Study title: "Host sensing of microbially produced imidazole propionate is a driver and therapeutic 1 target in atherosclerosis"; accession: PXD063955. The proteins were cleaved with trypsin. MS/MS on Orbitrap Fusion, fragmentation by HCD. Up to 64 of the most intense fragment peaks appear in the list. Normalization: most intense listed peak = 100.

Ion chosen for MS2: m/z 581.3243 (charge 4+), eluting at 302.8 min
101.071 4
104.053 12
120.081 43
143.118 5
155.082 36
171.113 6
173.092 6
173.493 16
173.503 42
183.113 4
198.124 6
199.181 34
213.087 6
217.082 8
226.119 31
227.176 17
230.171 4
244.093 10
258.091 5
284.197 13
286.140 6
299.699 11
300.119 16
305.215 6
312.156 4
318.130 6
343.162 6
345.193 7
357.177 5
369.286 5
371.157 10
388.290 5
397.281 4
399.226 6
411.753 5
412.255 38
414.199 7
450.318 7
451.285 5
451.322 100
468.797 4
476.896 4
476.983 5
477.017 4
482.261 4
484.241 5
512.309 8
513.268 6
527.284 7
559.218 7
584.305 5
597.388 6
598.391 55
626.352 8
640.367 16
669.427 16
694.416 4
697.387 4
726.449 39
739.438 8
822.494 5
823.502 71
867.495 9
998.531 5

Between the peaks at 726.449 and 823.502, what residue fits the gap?
Subtraction gives 97.053, which matches the residue mass of proline (P) (97.053).

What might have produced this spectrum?
IIGLDQVAGMSETALPGAFK(tmtpro)
Estimated confidence: secure, 99%

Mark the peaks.
101.071 [immonium Q], 104.053 [immonium M], 120.081 [immonium F], 143.118 [internal-IG-CO], 155.082 [internal-PG], 171.113 [internal-IG], 173.092 [internal-TA], 199.181 [a2], 217.082 [internal-SE], 226.119 [internal-PGA], 227.176 [b2], 244.093 [internal-DQ], 284.197 [b3], 286.140 [internal-GLD], 299.699 [y2++], 300.119 [internal-SET-H2O], 305.215 [intact tag], 318.130 [internal-SET], 343.162 [internal-DQV], 357.177 [internal-LDQ], 369.286 [a4], 397.281 [b4], 399.226 [internal-IGLD], 412.255 [y5++], 414.199 [internal-GLDQ], 451.322 [y1], 468.797 [y6++], 512.309 [b5], 598.391 [y2], 640.367 [b6], 669.427 [y3], 726.449 [y4], 739.438 [b7], 823.502 [y5], 867.495 [b9], 998.531 [b10]

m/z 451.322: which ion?
The ion at m/z 451.322 is y1, corresponding to the last residue (K), charge 1+.